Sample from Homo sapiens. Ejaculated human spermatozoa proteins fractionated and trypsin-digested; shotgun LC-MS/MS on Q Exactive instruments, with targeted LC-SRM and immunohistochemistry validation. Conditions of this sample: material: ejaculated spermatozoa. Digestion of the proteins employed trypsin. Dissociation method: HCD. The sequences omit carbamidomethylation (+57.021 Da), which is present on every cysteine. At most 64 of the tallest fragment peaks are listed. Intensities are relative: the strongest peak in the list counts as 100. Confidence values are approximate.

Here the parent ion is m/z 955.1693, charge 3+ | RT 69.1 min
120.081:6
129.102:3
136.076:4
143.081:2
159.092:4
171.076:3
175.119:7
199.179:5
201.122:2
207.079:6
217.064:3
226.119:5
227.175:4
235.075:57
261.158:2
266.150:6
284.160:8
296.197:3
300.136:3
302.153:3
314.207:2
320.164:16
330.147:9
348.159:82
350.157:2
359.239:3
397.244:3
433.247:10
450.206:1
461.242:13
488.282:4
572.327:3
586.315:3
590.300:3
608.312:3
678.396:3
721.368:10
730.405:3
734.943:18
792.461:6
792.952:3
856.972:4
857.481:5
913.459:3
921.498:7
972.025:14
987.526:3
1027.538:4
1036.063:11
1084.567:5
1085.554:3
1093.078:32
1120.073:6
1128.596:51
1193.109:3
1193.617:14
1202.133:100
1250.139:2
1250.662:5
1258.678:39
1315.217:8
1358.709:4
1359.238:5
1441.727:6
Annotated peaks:
120.081  imm(F)
171.076  b2-64
175.119  y1
199.179  int(LI-28)
201.122  int(SL)
207.079  a2
217.064  b2-18
227.175  int(LI)
235.075  b2
261.158  int(IF)
284.160  b3-64
296.197  int(SLI-18)
314.207  int(SLI)
320.164  a3
330.147  b3-18
348.159  b3
359.239  y3
397.244  b4-64
433.247  a4
461.242  b4
488.282  y4
572.327  y9(2+)
590.300  b5-18
608.312  b5
678.396  y11(2+)
730.405  y6
734.943  y12(2+)
792.461  y13(2+)
856.972  y14(2+)
857.481  y14(2+) M+1
921.498  y15(2+)
972.025  y16(2+)
1027.538  y17-17(2+)
1036.063  y17(2+)
1084.567  y18-17(2+)
1093.078  y18(2+)
1120.073  y19-17(2+)
1128.596  y19(2+)
1193.109  y20-18(2+)
1193.617  y20-17(2+)
1202.133  y20(2+)
1250.139  y21-17(2+)
1258.678  y21(2+)
1315.217  y22(2+)
1358.709  y23(2+)
Possible peptides: {"M(+15.99)SLIFANQTEEDILVRKELEEIAR": "secure"}
Explained intensity: 89% | Source protein: NADH-cytochrome b5 reductase 2 (CYB5R2, Q6BCY4)